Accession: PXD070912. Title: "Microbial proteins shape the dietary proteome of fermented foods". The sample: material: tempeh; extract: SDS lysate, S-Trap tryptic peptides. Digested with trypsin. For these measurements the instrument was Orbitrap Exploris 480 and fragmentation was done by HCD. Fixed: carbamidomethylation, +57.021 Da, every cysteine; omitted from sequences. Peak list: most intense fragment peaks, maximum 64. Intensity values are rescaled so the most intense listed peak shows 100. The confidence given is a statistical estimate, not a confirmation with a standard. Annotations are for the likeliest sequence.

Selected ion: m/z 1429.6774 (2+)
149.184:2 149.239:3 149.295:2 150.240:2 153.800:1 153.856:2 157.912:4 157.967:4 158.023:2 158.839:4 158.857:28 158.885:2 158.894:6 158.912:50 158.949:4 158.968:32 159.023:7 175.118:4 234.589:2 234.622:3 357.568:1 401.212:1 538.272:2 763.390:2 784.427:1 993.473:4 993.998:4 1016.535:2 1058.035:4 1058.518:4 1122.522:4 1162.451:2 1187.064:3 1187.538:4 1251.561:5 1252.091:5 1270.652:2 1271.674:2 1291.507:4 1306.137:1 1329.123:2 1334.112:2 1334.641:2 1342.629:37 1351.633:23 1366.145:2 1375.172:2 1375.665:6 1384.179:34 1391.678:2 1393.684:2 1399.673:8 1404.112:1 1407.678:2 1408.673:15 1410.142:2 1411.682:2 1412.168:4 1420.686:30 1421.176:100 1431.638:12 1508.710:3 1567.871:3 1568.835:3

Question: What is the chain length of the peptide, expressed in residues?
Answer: Length: 23 residues.

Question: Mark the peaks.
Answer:
ion	m/z
y1	175.118
y3	401.212
y4	538.272
y6	763.390
y8	1016.535
y13	1567.871
y13^2+	784.427
y16^2+	993.473
y18^2+	1122.522
y19^2+	1187.064
y20^2+	1251.561
b9	1162.451
b10	1291.507
b22^2+	1342.629
b22-NH3^2+	1334.112
precursor-H2O^2+	1420.686
precursor-NH3^2+	1421.176

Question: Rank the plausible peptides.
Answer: KVEEEEECEEGQIPRPRPQHPER
Probability: 0.99
Alternatives: nothing close

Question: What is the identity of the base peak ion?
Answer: The signal at m/z 1421.176 is annotated precursor-NH3^2+: the whole peptide after loss of ammonia.

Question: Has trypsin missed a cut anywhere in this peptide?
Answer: Missed sites: 1, after K1.

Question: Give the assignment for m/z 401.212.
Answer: m/z 401.212 = y3; the last 3 residues (PER), charge 1+.

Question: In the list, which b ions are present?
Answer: b9, b10 and b22.